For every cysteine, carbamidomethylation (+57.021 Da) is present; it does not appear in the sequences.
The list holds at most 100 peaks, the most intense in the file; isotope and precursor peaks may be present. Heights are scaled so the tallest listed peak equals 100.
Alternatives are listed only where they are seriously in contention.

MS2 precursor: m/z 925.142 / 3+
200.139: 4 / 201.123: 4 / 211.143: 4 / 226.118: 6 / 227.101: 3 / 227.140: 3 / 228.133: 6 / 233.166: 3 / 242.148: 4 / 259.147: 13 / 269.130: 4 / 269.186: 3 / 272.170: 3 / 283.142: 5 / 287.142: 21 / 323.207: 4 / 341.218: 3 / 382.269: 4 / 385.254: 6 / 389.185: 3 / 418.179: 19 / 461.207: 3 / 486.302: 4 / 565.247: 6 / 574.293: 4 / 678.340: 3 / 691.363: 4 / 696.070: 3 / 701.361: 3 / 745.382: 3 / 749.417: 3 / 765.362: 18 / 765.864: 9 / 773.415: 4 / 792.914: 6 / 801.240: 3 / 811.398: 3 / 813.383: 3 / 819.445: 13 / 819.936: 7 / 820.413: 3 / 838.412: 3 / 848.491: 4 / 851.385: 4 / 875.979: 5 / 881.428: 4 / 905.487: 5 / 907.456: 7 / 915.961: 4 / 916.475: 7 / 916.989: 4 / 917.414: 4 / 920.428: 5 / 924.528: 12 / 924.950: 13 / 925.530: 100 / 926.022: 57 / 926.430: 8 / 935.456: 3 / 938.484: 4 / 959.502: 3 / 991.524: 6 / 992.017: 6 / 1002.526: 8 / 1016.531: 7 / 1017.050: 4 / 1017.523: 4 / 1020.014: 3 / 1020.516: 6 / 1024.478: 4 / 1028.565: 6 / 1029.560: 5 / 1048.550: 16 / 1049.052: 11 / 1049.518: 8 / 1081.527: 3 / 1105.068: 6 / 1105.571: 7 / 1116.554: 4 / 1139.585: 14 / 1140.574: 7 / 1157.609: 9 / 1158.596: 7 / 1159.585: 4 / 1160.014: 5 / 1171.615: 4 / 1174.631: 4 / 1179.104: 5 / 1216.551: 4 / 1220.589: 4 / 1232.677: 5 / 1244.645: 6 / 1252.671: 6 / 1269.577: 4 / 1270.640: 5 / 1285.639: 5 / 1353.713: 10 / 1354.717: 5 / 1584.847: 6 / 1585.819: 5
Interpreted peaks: 226.118 = internal GPA, 228.133 = internal IGG, 259.147 = a2, 269.130 = b2-H2O, 287.142 = b2, 385.254 = y3, 418.179 = b3, 486.302 = y4, 565.247 = b4, 678.340 = b5, 792.914 = y15(2+), 907.456 = y17(2+), 991.524 = y19(2+), 992.017 = y19(2+) isotope, 1020.014 = y20(2+), 1020.516 = y20(2+) isotope, 1028.565 = y9, 1029.560 = y9 isotope, 1048.550 = y21(2+), 1049.052 = y21(2+) isotope, 1105.068 = y22(2+), 1105.571 = y22(2+) isotope, 1584.847 = y15
Potential peptides:
1) [Acetyl]-IMMFIGGPATQGPGM[Oxidation]VVGDELKTPIR (speculative)
2) [Acetyl]-IMMFIGGPATQGP[Oxidation]GMVVGDELKTPIR (speculative)
The fragments leave the site open.

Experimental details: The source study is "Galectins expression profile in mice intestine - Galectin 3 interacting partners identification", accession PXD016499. Source species: Mus musculus. Recorded for this sample: strain: C57BL/6; material: jejunum enterocytes. The digest was prepared with trypsin. Method used for fragmentation: HCD.